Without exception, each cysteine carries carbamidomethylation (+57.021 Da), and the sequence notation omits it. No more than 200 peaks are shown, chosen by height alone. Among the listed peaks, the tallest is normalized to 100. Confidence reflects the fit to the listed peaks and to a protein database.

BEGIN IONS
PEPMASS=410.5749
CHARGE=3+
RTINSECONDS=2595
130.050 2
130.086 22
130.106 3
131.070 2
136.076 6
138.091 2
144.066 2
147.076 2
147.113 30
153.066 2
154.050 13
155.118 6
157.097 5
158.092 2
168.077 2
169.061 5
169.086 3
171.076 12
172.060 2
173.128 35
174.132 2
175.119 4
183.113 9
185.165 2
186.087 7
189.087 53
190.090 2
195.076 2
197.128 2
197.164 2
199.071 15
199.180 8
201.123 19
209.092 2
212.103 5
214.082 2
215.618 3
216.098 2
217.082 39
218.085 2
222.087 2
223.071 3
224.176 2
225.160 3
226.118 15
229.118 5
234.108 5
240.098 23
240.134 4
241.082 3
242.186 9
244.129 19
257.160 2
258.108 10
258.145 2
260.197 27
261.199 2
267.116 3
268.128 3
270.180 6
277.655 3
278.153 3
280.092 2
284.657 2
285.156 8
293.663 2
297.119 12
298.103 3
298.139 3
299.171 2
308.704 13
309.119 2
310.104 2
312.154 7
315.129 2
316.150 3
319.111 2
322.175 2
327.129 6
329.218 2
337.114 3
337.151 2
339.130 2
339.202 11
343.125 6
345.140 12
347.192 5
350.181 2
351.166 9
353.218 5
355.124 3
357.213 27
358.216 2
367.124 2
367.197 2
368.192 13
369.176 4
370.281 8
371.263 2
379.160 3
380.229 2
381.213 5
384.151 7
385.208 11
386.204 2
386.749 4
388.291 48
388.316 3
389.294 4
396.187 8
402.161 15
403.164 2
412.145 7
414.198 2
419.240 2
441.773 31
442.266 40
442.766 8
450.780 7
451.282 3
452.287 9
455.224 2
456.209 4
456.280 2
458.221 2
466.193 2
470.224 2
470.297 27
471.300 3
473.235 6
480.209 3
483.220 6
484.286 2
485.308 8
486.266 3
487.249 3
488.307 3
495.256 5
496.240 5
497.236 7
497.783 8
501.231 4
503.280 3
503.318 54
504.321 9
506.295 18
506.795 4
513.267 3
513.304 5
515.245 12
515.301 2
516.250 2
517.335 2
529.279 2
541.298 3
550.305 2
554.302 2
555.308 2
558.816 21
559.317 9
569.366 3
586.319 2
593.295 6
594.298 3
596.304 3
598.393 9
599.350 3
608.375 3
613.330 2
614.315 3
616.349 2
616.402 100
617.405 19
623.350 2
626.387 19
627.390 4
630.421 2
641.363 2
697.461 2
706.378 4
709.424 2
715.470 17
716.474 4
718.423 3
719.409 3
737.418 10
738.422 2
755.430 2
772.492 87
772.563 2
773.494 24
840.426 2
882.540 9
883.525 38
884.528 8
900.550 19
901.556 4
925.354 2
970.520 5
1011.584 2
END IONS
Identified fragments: 147.11 is y1 +K, 260.20 is y2 +L, 388.29 is y3 +K, 503.32 is y4 +D, 616.40 is y5 +L, 308.70 is y5^2, 715.47 is y6 +V, 772.49 is y7 +G, 386.75 is y7^2, 900.55 is y8 +Q, 450.78 is y8^2, 515.30 is y9^2 +E, 558.82 is y10^2 +S, 201.12 is b2 +LS, 458.22 is b4 +EQ, 515.25 is b5 +G, 614.32 is b6 +V, 970.52 is b9 +LDK, 130.09 is y1-17, 242.19 is y2-18, 370.28 is y3-18, 371.26 is y3-17, 485.31 is y4-18, 598.39 is y5-18, 697.46 is y6-18, 882.54 is y8-18, 883.53 is y8-17, 441.77 is y8-18^2, 442.27 is y8-17^2, 1011.58 is y9-18, 506.30 is y9-18^2, 550.31 is y10-17^2, 183.11 is b2-18, 312.15 is b3-18, 497.24 is b5-18, 596.30 is b6-18, 173.13 is a2, 487.25 is a5, 586.32 is a6, 157.10 is internal GV, 158.09 is internal QG-28, 186.09 is internal QG, 189.09 is internal SE-28, 199.07 is internal SE-18, 217.08 is internal SE, 229.12 is internal LD, 240.10 is internal EQ-18, 244.13 is internal DK, 258.11 is internal EQ, 270.18 is internal GVL, 285.16 is internal QGV, 297.12 is internal EQG-18, 315.13 is internal EQG, 327.13 is internal SEQ-18, 345.14 is internal SEQ, 357.21 is internal LDK, 385.21 is internal GVLD, 402.16 is internal SEQG, 414.20 is internal EQGV, 456.28 is internal VLDK, 470.30 is internal LDKL, 174.13 is a2 13C, 190.09 is internal SE-28 13C, 218.09 is internal SE 13C, 261.20 is y2 13C, 358.22 is internal LDK 13C, 389.29 is y3 13C, 403.16 is internal SEQG 13C, 442.77 is y8-17^2 13C, 451.28 is y8^2 13C, 471.30 is internal LDKL 13C, 504.32 is y4 13C, 506.80 is y9-18^2 13C, 516.25 is b5 13C, 559.32 is y10^2 13C, 617.41 is y5 13C, 716.47 is y6 13C, 773.49 is y7 13C, 884.53 is y8-17 13C, 901.56 is y8 13C
Interpretation: LSEQGVLDKLK, 99%
Modified residues: none | Precursor mass error: +0.1 ppm | Share of listed intensity explained: 72% | Bonds covered: 10 of 10 | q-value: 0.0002 | Measured neutral mass: 1228.703 Da

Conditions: The sample material stems from Mus musculus. The study identifies PSD95-associated proteins in excitatory versus inhibitory neurons of mouse brain. A Cre-dependent PSD95-GFP knock-in was expressed in CaMKII-positive excitatory or vGAT-positive inhibitory neurons, and PSD95 complexes were pulled down with a GFP nanobody for proteomic analysis. Conditions of this sample: genotype: PSD95-GFP knock-in, Cre in CaMKII excitatory neurons; neuron type: excitatory; extract: GFP nanobody pull-down of PSD95 complexes. Protease for the digest: trypsin. Recorded with HCD fragmentation (instrument: LTQ).